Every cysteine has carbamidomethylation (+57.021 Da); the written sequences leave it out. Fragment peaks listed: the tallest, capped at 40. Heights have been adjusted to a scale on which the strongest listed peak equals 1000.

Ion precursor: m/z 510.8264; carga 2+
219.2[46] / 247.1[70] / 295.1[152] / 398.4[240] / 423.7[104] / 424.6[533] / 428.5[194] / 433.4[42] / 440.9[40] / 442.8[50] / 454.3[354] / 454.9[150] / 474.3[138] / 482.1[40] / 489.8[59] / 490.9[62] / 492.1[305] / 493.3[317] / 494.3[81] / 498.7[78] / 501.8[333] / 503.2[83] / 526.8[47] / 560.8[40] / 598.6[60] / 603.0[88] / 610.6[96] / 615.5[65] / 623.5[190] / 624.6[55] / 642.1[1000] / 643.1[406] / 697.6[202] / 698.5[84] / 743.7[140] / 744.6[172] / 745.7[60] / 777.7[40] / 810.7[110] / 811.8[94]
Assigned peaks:
454.3,y(9)²⁺
501.8,parent-H2O²⁺
398.4,y(4)
697.6,y(7)
623.5,b(6)
810.7,y(8)
610.6,y(6)
698.5,y(7) M+1
624.6,b(6) M+1
Proposed peptide: IPISVLPPGK
Estimated confidence: 99%
Also possible: none found
PTMs: none; Intensity explained: 26%; Backbone bonds with an ion: 5 of 9; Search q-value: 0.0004; Observed mass: 1019.638 Da; Order taken from the database: V5-L6, P7-K10

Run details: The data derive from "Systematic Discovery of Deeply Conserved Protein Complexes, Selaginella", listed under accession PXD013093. Taxonomy: Selaginella moellendorffii. Conditions of this sample: run type: fraction series; material: green tissue; extract: native protein extract, size exclusion chromatography; fraction: SEC fraction 33. Digested with trypsin. Spectrometer: Orbitrap Fusion Lumos. Fragment masses are of low resolution, good to about 0.5 m/z.